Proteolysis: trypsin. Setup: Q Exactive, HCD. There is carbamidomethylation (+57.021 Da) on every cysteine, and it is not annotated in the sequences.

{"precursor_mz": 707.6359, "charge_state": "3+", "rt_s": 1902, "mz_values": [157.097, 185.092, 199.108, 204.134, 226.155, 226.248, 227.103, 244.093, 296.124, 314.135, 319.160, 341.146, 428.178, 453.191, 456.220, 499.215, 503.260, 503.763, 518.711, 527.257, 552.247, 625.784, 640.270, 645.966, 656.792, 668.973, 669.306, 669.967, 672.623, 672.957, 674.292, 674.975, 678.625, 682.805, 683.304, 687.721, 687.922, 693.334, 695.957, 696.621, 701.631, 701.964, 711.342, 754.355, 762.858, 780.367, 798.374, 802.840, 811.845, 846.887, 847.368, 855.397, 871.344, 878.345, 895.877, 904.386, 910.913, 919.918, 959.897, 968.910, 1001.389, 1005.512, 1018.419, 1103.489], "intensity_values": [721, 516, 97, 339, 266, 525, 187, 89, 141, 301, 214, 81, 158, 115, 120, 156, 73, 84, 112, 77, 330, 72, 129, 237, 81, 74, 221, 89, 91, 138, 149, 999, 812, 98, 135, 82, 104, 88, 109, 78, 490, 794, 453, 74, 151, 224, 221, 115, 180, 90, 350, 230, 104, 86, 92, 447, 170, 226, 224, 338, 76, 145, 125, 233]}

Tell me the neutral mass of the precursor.
2119.886 Da, where the mass equals 3 times (m/z − 1.00728).

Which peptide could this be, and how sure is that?
SPENAEENFPKS[+79.9663]PSAHDGK
Match confidence: very high, 99%
Competing matches: -

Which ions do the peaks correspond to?
  674.975 precursor-H3PO4+++
  678.625 y18+++
  701.964 precursor-NH3+++
  157.097 a2
  185.092 b2
  701.631 precursor-H2O+++
  711.342 y7
  904.386 y16++
  847.368 y15++
  204.134 y2
  968.910 y17++
  552.247 y10++
  314.135 b3
  226.155 internal PK
  1103.489 y10
  855.397 y16-H3PO4++
  919.918 y17-H3PO4++
  959.897 y17-H2O++
  780.367 y8-H3PO4
  798.374 y15-H3PO4++
  319.160 y3
  227.103 internal PE
  811.845 y14++
  428.178 b4
  499.215 b5
  762.858 y14-H3PO4++
  674.292 y12-NH3++
  1005.512 y10-H3PO4
  296.124 b3-H2O
  683.304 y12++ isotope
  1018.419 b9
  456.220 y4
  802.840 y14-H2O++
  871.344 b8
  682.805 y12++
  199.108 internal PE-CO
  895.877 y16-NH3++
  244.093 internal EN
  693.334 y7-H2O
  878.345 y8
  503.763 y10-H3PO4++ isotope
  656.792 b12-H3PO4++
  341.146 internal PEN
  527.257 y5
  1001.389 b9-NH3
  503.260 y10-H3PO4++
  625.784 y11++